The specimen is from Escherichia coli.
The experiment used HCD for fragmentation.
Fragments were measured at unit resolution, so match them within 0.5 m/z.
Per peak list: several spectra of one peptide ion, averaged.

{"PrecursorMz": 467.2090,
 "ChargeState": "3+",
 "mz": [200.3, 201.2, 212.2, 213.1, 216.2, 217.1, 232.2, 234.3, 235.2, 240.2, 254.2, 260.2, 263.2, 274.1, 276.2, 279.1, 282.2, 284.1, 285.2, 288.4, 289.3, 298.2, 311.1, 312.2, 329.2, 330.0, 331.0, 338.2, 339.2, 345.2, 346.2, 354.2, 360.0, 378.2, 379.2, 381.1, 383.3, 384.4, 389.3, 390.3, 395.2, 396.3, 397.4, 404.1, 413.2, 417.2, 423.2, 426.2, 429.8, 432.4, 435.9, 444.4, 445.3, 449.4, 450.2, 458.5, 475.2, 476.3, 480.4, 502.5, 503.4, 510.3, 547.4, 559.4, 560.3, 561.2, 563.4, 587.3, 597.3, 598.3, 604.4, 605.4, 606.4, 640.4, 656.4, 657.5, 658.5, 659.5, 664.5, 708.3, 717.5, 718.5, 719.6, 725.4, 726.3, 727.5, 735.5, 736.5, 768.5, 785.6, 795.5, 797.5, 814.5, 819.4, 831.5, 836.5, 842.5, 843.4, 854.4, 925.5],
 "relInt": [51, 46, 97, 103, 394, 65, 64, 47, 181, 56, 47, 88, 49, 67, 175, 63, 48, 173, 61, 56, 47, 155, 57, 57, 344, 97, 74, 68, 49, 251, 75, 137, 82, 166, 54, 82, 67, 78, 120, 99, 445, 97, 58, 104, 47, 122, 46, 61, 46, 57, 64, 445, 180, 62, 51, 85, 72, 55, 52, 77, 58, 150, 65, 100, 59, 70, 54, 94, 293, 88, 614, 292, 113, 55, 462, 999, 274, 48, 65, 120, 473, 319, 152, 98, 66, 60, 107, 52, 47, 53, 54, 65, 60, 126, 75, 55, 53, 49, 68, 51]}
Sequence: VYDPAEQSDGYR
Confidence: 99%
PTMs: none | Elemental formula: C60H86N16O23 | Theoretical neutral mass: 1398.6052 Da | Cleavages seen: 8 of 11 | Species: Escherichia coli
Identified fragments: [(395.2, "y3"), (510.3, "y4"), (597.3, "y5"), (725.4, "y6"), (854.4, "y7"), (925.5, "y8"), (263.2, "b2"), (378.2, "b3"), (475.2, "b4"), (329.2, "b6-H2O 2+"), (604.4, "b11-H2O 2+"), (235.2, "a2"), (379.2, "b3 M+1"), (396.3, "y3 M+1"), (598.3, "y5 M+1")]